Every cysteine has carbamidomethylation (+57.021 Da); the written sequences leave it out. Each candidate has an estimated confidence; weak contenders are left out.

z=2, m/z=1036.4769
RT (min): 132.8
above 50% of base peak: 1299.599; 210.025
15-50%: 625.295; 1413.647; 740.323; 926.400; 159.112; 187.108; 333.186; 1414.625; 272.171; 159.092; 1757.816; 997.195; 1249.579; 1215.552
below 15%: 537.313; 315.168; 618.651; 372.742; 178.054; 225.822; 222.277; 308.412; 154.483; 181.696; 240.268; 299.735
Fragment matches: [(159.092, "Imm-W"), (159.112, "a(2)"), (187.108, "b(2)"), (315.168, "b(3)"), (333.186, "y(3)"), (625.295, "y(5)"), (740.323, "y(6)"), (926.400, "y(7)"), (1299.599, "y(10)"), (1413.647, "y(11)"), (1757.816, "y(14)")]
Leading candidate: SVQGTWNPYLWN[Deamidated]YEGTR (prob. 0.99)
Mods: deamidation on N12 | Chemical formula: C95H130N24O29 | Error: -2.1 ppm | Matched intensity: 56% | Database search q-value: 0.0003

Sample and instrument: Species listed for the study: Leishmania tarentolae and Trypanosoma cruzi cruzi. The protein sample was treated with trypsin for digestion. MS/MS acquired on Q Exactive.